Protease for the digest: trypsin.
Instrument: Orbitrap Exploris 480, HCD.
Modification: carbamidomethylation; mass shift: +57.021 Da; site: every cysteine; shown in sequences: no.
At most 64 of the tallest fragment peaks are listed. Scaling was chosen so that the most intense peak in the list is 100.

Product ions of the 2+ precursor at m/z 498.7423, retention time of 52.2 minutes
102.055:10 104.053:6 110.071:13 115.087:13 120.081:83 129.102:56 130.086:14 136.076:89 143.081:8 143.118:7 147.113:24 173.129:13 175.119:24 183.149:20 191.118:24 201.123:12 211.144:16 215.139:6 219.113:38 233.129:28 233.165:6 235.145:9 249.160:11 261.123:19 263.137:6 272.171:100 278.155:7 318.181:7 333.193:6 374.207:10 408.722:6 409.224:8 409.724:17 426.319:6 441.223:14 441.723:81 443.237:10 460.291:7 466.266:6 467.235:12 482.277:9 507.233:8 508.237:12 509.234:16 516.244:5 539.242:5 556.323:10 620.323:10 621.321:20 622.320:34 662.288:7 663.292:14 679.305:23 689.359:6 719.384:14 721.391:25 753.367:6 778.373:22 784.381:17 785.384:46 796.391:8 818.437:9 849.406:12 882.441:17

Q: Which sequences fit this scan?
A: {"FAVYEDPR": "high"}

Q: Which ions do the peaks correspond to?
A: 102.055 = immonium E | 120.081 = immonium F | 136.076 = immonium Y | 175.119 = y1 | 191.118 = a2 | 219.113 = b2 | 272.171 = y2 | 318.181 = b3 | 516.244 = y4 | 679.305 = y5 | 778.373 = y6 | 849.406 = y7

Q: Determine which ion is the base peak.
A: m/z 272.171, ion y2, the last 2 residues (PR), charge 1+.